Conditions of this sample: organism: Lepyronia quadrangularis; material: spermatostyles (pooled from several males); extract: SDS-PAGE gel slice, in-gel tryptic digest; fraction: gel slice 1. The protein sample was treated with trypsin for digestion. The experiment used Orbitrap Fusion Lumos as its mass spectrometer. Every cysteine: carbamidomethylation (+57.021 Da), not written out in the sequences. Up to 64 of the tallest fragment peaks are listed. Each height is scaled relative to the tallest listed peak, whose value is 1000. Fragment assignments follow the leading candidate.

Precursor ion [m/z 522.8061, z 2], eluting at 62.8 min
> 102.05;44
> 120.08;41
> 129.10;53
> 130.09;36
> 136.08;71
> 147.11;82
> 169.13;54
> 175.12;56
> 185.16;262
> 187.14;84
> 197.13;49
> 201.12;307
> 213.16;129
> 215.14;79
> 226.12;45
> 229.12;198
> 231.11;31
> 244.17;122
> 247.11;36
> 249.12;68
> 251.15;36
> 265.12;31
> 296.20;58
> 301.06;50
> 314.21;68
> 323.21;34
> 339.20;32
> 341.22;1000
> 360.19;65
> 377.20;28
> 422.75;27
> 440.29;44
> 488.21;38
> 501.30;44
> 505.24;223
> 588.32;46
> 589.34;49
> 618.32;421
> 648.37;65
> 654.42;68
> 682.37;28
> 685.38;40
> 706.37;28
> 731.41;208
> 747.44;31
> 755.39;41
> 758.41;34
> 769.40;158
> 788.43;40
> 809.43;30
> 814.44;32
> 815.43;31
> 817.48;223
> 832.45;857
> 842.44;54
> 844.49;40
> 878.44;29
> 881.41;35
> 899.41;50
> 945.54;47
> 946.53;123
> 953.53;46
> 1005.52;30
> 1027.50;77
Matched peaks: 102.05 [E immonium] | 175.12 [y1] | 185.16 [a2] | 213.16 [b2] | 296.20 [b3-H2O] | 314.21 [b3] | 341.22 [int(LIN)] | 488.21 [y4-NH3] | 505.24 [y4] | 618.32 [y5] | 654.42 [b6] | 731.41 [y6] | 814.44 [y7-H2O] | 832.45 [y7] | 945.54 [y8]
Candidates, best first:
1. VLTLINSER [99%]
PTMs: none
Calculated monoisotopic mass: 1043.5975 Da
Precursor error: +0.1 ppm
Backbone bonds with an ion: 7 of 8
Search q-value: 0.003
Protein match: Dynein heavy chain hydrolytic ATP-binding dynein motor region domain-containing protein (g.8338, A0A1B6GW45)
Location: 285-293
Neutral mass: 1043.598 Da
Stretches of unproven order: S7-E8